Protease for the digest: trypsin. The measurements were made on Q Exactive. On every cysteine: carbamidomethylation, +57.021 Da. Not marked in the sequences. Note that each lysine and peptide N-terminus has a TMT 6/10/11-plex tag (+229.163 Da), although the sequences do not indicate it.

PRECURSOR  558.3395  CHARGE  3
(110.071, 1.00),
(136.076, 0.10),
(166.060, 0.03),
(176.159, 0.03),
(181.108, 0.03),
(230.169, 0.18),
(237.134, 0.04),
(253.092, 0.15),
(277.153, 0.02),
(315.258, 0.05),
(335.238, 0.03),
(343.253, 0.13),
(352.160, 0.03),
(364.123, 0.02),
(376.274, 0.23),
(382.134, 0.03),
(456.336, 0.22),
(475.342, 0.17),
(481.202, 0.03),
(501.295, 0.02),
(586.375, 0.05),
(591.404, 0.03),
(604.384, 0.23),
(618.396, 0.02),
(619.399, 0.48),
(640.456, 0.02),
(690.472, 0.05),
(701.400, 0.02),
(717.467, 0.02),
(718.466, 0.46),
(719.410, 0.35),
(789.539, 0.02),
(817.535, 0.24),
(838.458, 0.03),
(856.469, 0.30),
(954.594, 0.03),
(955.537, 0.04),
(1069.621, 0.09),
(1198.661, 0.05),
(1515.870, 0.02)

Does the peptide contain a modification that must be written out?
No, nothing to report.

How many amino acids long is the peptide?
Number of residues: 10.

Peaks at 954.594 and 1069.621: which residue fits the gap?
The difference is 115.027, which corresponds to aspartate (D), residue mass 115.027.

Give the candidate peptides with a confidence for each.
* IIYVVHDEVK, probability 99%

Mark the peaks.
[(376.274, "y1"), (475.342, "y2"), (604.384, "y3"), (719.410, "y4"), (856.469, "y5"), (955.537, "y6"), (343.253, "b1"), (456.336, "b2"), (619.399, "b3"), (718.466, "b4"), (817.535, "b5"), (954.594, "b6"), (1069.621, "b7"), (1198.661, "b8"), (586.375, "y3-H2O"), (701.400, "y4-H2O"), (838.458, "y5-H2O"), (315.258, "a1"), (591.404, "a3"), (690.472, "a4"), (789.539, "a5"), (237.134, "int(VH)"), (253.092, "int(HD)"), (277.153, "int(IY)"), (352.160, "int(VHD)"), (364.123, "int(HDE-H2O)"), (382.134, "int(HDE)"), (481.202, "int(VHDE)"), (110.071, "imm(H)"), (136.076, "imm(Y)"), (230.169, "intact tag")]

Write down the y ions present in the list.
y1, y2, y3, y4, y5 and y6.

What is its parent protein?
Proteasome subunit alpha type (NEMVEDRAFT_v1g235516, A7SIA2), residues 196 to 205.

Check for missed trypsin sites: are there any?
Missed cleavages: none.

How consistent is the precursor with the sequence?
From the calculated m/z, 558.3395, an error of +0.1 ppm follows.